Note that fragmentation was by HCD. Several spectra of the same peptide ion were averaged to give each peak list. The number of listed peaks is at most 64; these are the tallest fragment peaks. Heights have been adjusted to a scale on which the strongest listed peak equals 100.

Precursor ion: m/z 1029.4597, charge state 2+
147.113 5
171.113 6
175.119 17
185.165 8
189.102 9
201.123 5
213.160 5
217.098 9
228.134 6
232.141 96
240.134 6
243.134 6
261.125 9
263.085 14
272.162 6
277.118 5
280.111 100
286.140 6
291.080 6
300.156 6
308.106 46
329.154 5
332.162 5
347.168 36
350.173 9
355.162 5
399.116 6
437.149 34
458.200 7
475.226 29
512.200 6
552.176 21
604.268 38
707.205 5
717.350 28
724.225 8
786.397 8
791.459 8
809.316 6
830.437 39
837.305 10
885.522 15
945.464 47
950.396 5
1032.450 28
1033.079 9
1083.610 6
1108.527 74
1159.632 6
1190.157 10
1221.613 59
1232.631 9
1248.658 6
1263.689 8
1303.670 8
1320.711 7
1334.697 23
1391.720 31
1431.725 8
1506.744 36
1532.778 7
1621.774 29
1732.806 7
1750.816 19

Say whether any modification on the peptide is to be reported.
Yes. Reportable: carbamidomethylation on C1, deamidation on N5 and deamidation on N15.

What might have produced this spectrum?
- C(cam)FEDN(deam)GLLYDLLEQN(deam)GR - 99%

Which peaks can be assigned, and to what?
171.113 -> int(GL); 175.119 -> y1; 232.141 -> y2; 243.134 -> int(LE); 277.118 -> int(FE); 280.111 -> a2; 286.140 -> int(N(deam)GL); 308.106 -> b2; 329.154 -> y3-H2O; 347.168 -> y3; 437.149 -> b3; 458.200 -> y4-NH3; 475.226 -> y4; 552.176 -> b4; 604.268 -> y5; 707.205 -> b6-NH3; 717.350 -> y6; 724.225 -> b6; 809.316 -> a7; 830.437 -> y7; 837.305 -> b7; 945.464 -> y8; 950.396 -> b8; 1108.527 -> y9; 1221.613 -> y10; 1334.697 -> y11; 1391.720 -> y12; 1506.744 -> y13; 1621.774 -> y14; 1732.806 -> y15-H2O; 1750.816 -> y15

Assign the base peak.
The ion at m/z 280.111 is a2, corresponding to the first 2 residues (CF), charge 1+, minus CO.